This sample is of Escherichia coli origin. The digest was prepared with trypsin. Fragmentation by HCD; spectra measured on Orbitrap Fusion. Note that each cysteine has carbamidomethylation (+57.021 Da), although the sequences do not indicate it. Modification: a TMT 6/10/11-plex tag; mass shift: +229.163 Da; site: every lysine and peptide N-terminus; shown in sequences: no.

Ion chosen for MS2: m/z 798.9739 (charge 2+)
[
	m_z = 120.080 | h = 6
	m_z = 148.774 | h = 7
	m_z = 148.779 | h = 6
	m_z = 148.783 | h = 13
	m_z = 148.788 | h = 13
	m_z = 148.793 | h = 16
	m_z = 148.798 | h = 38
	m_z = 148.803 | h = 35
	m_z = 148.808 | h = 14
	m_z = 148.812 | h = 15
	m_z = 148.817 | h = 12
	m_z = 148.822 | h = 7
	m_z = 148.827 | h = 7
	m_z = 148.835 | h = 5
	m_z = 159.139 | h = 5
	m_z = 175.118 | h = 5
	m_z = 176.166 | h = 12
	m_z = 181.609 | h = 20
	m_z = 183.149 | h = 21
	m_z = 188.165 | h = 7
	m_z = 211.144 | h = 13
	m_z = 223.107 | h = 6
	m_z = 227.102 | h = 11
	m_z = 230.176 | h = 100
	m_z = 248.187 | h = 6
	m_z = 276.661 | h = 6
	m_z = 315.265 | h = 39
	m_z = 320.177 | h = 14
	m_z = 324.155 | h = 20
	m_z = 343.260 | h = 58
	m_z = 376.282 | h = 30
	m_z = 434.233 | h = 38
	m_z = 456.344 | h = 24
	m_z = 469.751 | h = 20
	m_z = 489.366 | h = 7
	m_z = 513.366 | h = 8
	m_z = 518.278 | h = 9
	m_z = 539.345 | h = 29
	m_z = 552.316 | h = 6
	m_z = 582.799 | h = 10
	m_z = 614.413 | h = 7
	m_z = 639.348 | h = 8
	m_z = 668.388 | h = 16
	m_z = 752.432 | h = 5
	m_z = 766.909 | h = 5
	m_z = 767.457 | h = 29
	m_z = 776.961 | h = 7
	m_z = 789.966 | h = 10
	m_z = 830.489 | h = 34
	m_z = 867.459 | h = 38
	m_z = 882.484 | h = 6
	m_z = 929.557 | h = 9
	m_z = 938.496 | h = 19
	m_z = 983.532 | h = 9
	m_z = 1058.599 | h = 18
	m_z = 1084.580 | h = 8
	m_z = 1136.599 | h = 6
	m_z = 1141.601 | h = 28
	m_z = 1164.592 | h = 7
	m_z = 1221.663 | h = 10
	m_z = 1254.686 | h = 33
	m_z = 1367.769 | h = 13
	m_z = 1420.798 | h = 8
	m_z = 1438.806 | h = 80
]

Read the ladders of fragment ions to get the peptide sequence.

The precursor appears at m/z 798.9739 with charge 2+; its neutral mass is 1595.933 Da.

y series, C-terminal end first, starting from the mass of water plus a proton (19.018):
y1 376.282: +357.264 = K(+229.16)
y2 539.345: +163.063 = Y
y3 668.388: +129.043 = E
y4 767.457: +99.069 = V
y5 882.484: +115.027 = D
y6 983.532: +101.048 = T
y7 1084.580: +101.048 = T
y8 1141.601: +57.021 = G
y9 1254.686: +113.085 = L/I
From the final y ion to the full peptide (MH+): 342.25 = L/I with the terminal +229.16

b fragments, read from the N-terminus, starting with one proton (1.007):
b1 343.260: +342.253 = L/I with the terminal +229.16
b2 456.344: +113.084 = L/I
b3 513.366: +57.022 = G
b4 614.413: +101.047 = T
b6 830.489: +216.076 = maybe D + T, or E + S; order not shown
b7 929.557: +99.068 = V
b8 1058.599: +129.042 = E
b9 1221.663: +163.064 = Y
(MH+ - H2O) less the final b ion: 357.27 = K(+229.16)

Match: IIGTTDVEYK, calculated mass 1595.918 Da. The ladders do not distinguish L from I.

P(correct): 99%
Assigned peaks: {"b1": 343.260, "a1": 315.265, "b6": 830.489, "y9": 1254.686, "y1": 376.282, "y2": 539.345, "y4": 767.457, "y8": 1141.601, "b2": 456.344, "b8": 1058.599, "y3": 668.388, "precursor-H2O++": 789.966, "b9": 1221.663, "b7": 929.557, "y6": 983.532, "y7": 1084.580, "b3": 513.366, "b4": 614.413, "y5": 882.484}